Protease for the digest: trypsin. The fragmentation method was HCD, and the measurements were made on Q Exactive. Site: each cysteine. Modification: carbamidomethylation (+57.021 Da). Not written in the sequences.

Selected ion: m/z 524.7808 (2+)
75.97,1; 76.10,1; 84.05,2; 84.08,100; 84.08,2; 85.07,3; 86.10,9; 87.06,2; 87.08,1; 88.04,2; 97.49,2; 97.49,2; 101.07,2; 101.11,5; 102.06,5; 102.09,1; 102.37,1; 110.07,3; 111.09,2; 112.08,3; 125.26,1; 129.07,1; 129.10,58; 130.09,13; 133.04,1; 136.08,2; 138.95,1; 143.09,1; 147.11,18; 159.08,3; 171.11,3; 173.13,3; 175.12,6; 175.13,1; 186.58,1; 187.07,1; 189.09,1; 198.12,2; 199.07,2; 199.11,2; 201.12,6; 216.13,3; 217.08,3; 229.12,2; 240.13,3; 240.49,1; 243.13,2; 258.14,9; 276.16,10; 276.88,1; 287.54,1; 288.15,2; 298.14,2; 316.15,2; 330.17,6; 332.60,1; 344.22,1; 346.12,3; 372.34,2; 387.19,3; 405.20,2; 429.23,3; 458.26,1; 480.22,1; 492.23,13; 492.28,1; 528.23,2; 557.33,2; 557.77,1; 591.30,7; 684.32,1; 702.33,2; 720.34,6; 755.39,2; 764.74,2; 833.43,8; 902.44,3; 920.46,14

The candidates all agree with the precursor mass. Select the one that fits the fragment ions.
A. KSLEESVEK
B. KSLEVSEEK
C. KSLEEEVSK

B; KSLEVSEEK. A count of matched b and y ions gives 9 for A, 12 for B and 8 for C.

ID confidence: 0.99
Identified fragments: 147.11 y1; 276.16 y2; 405.20 y3; 492.23 y4; 591.30 y5; 720.34 y6; 833.43 y7; 920.46 y8; 216.13 b2; 458.26 b4; 557.33 b5; 902.44 b8; 129.10 y1-H2O; 130.09 y1-NH3; 258.14 y2-H2O; 387.19 y3-H2O; 702.33 y6-H2O; 198.12 b2-H2O; 199.11 b2-NH3; 755.39 b7-H2O; 101.11 a1; 298.14 EVS-H2O internal; 316.15 EVS internal; 330.17 SLE internal; 346.12 SEE internal; 429.23 SLEV internal; 84.05 immonium E-H2O; 84.08 immonium K-NH3; 86.10 immonium L/I; 102.06 immonium E